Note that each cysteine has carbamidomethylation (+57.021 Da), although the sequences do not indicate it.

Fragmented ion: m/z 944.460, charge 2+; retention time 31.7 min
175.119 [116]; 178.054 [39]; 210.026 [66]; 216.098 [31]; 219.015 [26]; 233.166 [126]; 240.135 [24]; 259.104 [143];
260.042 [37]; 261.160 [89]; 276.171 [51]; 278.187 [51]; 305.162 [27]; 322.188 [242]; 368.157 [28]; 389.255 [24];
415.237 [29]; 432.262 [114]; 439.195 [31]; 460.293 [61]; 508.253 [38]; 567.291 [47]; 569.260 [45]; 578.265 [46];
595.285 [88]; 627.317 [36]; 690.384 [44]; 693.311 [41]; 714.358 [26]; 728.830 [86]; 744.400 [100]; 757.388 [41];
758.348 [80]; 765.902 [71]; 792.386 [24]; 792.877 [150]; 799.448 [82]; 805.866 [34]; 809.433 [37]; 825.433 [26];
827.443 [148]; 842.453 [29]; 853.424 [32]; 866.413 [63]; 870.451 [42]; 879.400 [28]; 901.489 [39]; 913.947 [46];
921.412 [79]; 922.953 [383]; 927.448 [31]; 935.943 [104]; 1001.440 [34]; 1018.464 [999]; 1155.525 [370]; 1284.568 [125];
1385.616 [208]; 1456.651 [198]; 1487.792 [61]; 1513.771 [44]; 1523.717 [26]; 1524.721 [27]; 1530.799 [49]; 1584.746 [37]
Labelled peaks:
  175.119 y1
  322.188 y2
  508.253 y4
  595.285 y5
  758.348 y6
  921.412 y7
  1018.464 y8
  1155.525 y9
  578.265 y9²⁺
  1284.568 y10
  1385.616 y11
  693.311 y11²⁺
  1456.651 y12
  728.830 y12²⁺
  1584.746 y13
  792.877 y13²⁺
  866.413 y14²⁺
  432.262 b3
  870.451 b7
  305.162 y2-NH3
  1001.440 y8-NH3
  569.260 y9-H2O²⁺
  415.237 b3-NH3
  853.424 b7-NH3
  276.171 a2
  842.453 a7
  935.943 precursor-NH3²⁺
  368.157 internal-TEH
  439.195 internal-ATEH
Top candidate: [Carbamyl]-IFKATEHPYYSGEFR 85%
Mods: carbamylation on the N-terminus
Calculated monoisotopic mass: 1886.8951 Da
Bond coverage: 13 of 14
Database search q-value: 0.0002
Measured neutral mass: 1886.905 Da
Order not fixed by the main ion series: G12-E13

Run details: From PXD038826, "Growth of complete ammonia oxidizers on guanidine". The sample was prepared from Candidatus Nitrospira inopinata. Digestion protease: trypsin. Spectra from Q Exactive HF, fragmentation method HCD.